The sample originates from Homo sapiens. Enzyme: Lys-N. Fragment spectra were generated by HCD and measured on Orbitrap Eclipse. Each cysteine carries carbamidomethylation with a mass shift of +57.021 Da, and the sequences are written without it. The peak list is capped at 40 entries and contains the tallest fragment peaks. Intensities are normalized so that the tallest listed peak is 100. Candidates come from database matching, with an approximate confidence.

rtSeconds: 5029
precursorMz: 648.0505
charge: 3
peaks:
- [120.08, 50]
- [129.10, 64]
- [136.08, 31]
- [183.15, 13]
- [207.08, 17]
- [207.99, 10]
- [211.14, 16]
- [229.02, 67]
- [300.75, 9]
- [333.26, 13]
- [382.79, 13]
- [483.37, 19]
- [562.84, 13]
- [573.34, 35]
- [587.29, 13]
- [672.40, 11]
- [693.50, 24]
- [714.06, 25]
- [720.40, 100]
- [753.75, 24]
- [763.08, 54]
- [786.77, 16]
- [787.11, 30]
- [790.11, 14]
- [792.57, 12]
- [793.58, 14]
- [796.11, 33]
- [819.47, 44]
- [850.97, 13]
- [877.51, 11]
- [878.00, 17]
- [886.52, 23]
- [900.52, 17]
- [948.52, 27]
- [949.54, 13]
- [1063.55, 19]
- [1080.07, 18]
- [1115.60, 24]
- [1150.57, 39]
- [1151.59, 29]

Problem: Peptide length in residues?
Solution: It contains 17 residues.

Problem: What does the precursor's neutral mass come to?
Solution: Neutral mass: 1941.130 Da; formula: (m/z − 1.00728) × 3.

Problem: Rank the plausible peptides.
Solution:
1. KKLLPLVSDEVFIRDVA [almost certain]

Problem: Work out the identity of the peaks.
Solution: {"F immonium": 120.08, "b2²⁺": 129.10, "internal LP-CO": 183.15, "internal LP": 211.14, "b4": 483.37, "y5": 573.34, "b6": 693.50, "y6": 720.40, "b7": 792.57, "y7": 819.47, "b15²⁺": 877.51, "y8": 948.52, "y9": 1063.55, "y10": 1150.57}

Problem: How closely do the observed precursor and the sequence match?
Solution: Referenced to the computed m/z of 648.0506, the error is -0.1 ppm.